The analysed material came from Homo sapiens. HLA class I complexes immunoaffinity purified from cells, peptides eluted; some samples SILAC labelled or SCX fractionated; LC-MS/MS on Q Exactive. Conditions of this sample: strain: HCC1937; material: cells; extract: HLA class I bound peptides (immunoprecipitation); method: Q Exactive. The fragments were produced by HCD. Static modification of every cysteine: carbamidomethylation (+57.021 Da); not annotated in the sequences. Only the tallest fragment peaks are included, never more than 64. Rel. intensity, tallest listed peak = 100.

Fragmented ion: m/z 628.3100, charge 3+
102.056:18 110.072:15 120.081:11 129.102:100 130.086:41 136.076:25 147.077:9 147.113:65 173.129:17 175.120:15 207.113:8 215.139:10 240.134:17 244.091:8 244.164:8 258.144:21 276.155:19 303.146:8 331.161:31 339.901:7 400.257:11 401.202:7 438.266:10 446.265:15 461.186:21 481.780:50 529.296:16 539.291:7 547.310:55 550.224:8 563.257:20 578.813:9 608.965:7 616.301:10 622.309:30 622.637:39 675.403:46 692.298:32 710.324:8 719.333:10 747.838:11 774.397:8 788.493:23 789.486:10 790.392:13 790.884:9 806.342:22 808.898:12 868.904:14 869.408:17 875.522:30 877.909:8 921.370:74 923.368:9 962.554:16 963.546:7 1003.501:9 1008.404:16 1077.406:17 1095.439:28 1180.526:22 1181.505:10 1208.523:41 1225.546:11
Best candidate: YRNEENDSSLKTGLEK
Certainty: confident
Elemental formula: C78H127N23O31; Monoisotopic mass: 1881.9068 Da; Share of listed intensity explained: 77%; Backbone bonds with an ion: 12 of 15; Protein: PWWP domain-containing protein 2A (PWWP2A, Q96N64); Organism: Homo sapiens; Measured neutral mass: 1881.908 Da; Residues the ladder does not order: Y1-E4
Annotated peaks: y1-18 = 129.102, b7 = 921.370, y1 = 147.113, y5 = 547.310, y9^2+ = 481.780, y6 = 675.403, y1-17 = 130.086, b10 = 1208.523, parent-17^3+ = 622.637, b5 = 692.298, parent-18^3+ = 622.309, y8 = 875.522, b9 = 1095.439, imm. Y = 136.076, y7 = 788.493, b6 = 806.342, a10 = 1180.526, b7^2+ = 461.186, y2-18 = 258.144, b4 = 563.257, y2 = 276.155, imm. E = 102.056, b15^2+ iso1 = 869.408, y9 = 962.554, b8 = 1008.404, y5-18 = 529.296, y4 = 446.265, b15^2+ = 868.904, b13^2+ = 747.838, int. LKTG = 400.257, y8^2+ = 438.266, b12^2+ = 719.333, b2-17 = 303.146, b12-18^2+ = 710.324, int. NE = 244.091, int. TGLE = 401.202, y10^2+ = 539.291